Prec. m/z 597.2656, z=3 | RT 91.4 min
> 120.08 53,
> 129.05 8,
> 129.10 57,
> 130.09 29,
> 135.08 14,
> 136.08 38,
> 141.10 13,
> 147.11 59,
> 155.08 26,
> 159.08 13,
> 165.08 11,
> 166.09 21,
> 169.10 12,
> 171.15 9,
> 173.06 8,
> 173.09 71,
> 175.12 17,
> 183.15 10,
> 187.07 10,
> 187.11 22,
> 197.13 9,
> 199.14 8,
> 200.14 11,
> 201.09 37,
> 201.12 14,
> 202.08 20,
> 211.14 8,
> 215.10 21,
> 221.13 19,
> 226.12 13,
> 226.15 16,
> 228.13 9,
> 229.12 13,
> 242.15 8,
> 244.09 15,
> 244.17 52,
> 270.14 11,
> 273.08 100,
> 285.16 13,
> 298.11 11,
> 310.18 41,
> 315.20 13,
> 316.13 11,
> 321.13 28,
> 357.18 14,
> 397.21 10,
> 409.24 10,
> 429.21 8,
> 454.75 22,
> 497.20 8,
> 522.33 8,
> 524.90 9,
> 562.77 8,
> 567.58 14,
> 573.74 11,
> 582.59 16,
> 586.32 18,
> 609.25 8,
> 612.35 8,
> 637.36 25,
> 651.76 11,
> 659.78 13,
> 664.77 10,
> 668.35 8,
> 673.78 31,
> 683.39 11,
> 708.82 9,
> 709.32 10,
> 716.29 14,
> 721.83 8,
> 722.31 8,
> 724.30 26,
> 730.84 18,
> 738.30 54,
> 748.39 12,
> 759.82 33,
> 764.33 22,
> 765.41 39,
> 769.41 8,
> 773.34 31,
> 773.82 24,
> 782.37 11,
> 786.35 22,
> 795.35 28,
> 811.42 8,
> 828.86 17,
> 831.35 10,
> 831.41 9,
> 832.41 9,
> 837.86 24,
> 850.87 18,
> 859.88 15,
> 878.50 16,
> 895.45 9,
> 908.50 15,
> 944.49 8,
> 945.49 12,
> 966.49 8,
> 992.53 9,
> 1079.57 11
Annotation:
147.11: y1
244.17: y2
315.20: y3
769.41: y7
730.84: y12²⁺
795.35: y13²⁺
859.88: y14²⁺
201.09: b2
129.10: y1-H2O
130.09: y1-NH3
226.15: y2-H2O
721.83: y12-H2O²⁺
786.35: y13-H2O²⁺
850.87: y14-H2O²⁺
173.09: a2
120.08: immonium F
136.08: immonium Y
First choice: AEEYEFLTPVEEAPK plus a calcium ion in place of two protons (+37.947 Da), site not determined, strong, 90%
Taxon: Homo sapiens
Neutral mass: 1788.775 Da

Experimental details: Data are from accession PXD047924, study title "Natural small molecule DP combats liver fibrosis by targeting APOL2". The material is from Homo sapiens. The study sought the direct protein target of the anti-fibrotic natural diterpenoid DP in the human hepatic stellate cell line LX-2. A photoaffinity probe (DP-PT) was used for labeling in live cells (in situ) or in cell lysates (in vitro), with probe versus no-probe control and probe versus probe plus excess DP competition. Recorded for this sample: strain: LX-2; material: hepatic stellate cells (live-cell labeling); comparison: 20 µM DP-PT probe versus 20 µM DP-PT probe plus 100 µM DP. The protein sample was treated with trypsin for digestion. The peptide ions were fragmented by HCD; the mass spectrometer was Q Exactive.